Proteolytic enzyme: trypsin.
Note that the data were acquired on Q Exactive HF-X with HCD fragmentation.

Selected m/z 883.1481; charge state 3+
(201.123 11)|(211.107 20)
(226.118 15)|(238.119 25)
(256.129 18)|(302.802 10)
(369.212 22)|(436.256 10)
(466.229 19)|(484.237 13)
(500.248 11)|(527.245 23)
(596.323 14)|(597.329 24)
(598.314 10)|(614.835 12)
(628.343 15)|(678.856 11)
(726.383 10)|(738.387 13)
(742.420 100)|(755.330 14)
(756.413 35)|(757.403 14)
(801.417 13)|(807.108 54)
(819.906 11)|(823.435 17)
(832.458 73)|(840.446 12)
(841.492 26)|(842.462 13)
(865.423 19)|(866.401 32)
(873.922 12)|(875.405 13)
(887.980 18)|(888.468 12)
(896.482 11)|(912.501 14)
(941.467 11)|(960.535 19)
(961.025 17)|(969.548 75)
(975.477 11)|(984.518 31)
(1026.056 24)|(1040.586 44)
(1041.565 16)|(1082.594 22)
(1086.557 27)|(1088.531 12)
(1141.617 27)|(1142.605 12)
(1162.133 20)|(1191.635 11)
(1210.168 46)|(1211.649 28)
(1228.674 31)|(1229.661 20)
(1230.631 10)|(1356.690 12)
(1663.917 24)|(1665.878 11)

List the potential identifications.
[+42.0106]-SVPSALMKQPPIQSTAGAVPVRNEK
Certainty: 0.99

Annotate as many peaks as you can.
y6 742.420 | y9 969.548 | y16++ 832.458 | y23+++ 807.108 | y23++ 1210.168 | y10 1040.586 | b9 984.518 | y12 1228.674 | y12-NH3 1211.649 | y11 1141.617 | y7 841.492 | int PSA-H2O 238.119 | b6 597.329 | y16 1663.917 | y19++ 1026.056 | int PSAL 369.212 | y20++ 1082.594 | b2-H2O 211.107 | b5-H2O 466.229 | y18++ 960.535 | y17-NH3++ 887.980 | int PSA 256.129 | y5-NH3 628.343 | int QP 226.118 | b5 484.237 | y12++ 614.835 | a2 201.123 | y17++ 896.482 | y13++ 678.856 | int PIQSTA 598.314 | int QPPI 436.256